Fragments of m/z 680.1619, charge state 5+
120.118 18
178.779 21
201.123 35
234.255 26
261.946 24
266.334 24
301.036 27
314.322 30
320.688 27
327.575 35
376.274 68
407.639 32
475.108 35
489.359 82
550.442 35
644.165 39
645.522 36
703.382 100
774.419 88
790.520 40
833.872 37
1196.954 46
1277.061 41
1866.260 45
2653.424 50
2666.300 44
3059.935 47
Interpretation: [TMT6plex]-LGTSDATGSLQGDSMTETVAENIVTSILK[TMT6plex] 0.60
Precursor neutral mass: 3395.773 Da
Peak labels:
120.118 18 n/a
178.779 21 n/a
201.123 35 n/a
234.255 26 n/a
261.946 24 n/a
266.334 24 n/a
301.036 27 n/a
314.322 30 n/a
320.688 27 n/a
327.575 35 n/a
376.274 68 y1
407.639 32 n/a
475.108 35 n/a
489.359 82 y2
550.442 35 n/a
644.165 39 n/a
645.522 36 n/a
703.382 100 b5
774.419 88 b6
790.520 40 y5
833.872 37 n/a
1196.954 46 n/a
1277.061 41 n/a
1866.260 45 n/a
2653.424 50 n/a
2666.300 44 n/a
3059.935 47 n/a

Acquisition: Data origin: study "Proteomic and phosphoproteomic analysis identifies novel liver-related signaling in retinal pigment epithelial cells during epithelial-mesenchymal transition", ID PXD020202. organism=Homo sapiens. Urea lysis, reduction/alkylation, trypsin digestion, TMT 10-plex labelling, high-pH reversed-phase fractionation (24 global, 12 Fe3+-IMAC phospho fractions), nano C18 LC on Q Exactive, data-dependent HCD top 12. Cleaved with trypsin. Recorded on Q Exactive. Fragments with a clear isotope pattern were recalculated as singly charged ions.